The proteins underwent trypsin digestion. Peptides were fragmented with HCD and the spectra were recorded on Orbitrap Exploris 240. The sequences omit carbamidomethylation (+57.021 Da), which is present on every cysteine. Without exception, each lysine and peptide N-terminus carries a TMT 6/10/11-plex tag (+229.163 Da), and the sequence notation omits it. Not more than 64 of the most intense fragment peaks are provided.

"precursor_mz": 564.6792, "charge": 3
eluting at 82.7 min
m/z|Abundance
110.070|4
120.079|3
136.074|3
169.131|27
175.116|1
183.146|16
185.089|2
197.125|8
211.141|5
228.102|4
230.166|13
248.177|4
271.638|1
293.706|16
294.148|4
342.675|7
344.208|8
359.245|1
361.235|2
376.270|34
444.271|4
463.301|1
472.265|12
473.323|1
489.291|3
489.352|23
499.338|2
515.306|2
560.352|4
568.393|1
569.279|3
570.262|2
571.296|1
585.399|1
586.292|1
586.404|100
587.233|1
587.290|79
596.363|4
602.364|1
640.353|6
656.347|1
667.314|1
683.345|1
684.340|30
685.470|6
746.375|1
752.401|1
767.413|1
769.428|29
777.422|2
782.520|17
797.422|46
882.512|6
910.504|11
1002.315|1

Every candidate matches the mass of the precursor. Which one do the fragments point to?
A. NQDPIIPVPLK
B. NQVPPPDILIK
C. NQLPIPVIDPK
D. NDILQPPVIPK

Choice A (NQDPIIPVPLK). Matched b and y ions stand at 12 for A, 4 for B, 4 for C and 8 for D.

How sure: secure, 99%
Ions assigned: 586.404: y(3) | 587.290: b(3) | 797.422: b(5) | 376.270: y(1) | 684.340: b(4) | 769.428: a(5) | 169.131: int PV-CO | 489.352: y(2) | 782.520: y(5) | 183.146: int PI-CO | 293.706: y(3)(2+) | 230.166: cleaved tag | 472.265: b(2) | 910.504: b(6) | 197.125: int PV | 344.208: b(1) | 882.512: a(6) | 685.470: y(4) | 211.141: int PI | 444.271: a(2) | 569.279: b(3)-H2O | 570.262: b(3)-NH3 | 568.393: y(3)-H2O | 656.347: a(4) | 667.314: b(4)-NH3 | 359.245: y(1)-NH3